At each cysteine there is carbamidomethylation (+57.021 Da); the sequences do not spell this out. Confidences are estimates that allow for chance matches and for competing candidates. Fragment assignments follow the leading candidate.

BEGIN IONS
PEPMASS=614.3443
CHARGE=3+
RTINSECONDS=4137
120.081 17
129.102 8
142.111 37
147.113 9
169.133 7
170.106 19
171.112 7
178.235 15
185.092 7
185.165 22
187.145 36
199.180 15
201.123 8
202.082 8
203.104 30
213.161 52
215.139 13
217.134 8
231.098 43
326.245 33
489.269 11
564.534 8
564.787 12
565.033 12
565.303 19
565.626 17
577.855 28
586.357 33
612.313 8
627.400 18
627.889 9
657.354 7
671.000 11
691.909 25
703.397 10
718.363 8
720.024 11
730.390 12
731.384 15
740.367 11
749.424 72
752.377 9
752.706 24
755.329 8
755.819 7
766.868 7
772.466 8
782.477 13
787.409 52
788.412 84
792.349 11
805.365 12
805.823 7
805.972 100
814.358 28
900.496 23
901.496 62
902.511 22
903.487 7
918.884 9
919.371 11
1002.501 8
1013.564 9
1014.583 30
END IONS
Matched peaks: 577.855: y11 2+, 691.909: y13 2+, 749.424: y14 2+, 805.972: y15 2+, 231.098: b2, 203.104: a2, 202.082: int(GGS)
Leading candidate: TEIDEVVLVGGSTRIPR
Certainty: high
Lower-ranked matches: none close
Modifications: none
Elemental formula: C79H137N23O27
Error: +3.1 ppm
Cleavages seen: 4 of 16
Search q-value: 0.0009
Protein: Heat shock 70 kDa protein 13 (Hspa13, Q8BM72)
Residues: 397-413
Protein's organism: Mus musculus
Neutral mass: 1840.011 Da
Order taken from the database: T1-E2, E5-V6, V7-R17

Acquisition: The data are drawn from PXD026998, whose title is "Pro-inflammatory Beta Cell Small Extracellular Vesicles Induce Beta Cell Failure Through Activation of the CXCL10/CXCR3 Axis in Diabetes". Source organism: Mus musculus. Conditions of this sample: strain: MIN6; material: small extracellular vesicles from beta cells; treatment: pro-inflammatory cytokines. The peptides result from digestion with trypsin. Run on Orbitrap Fusion Lumos, fragmented with HCD.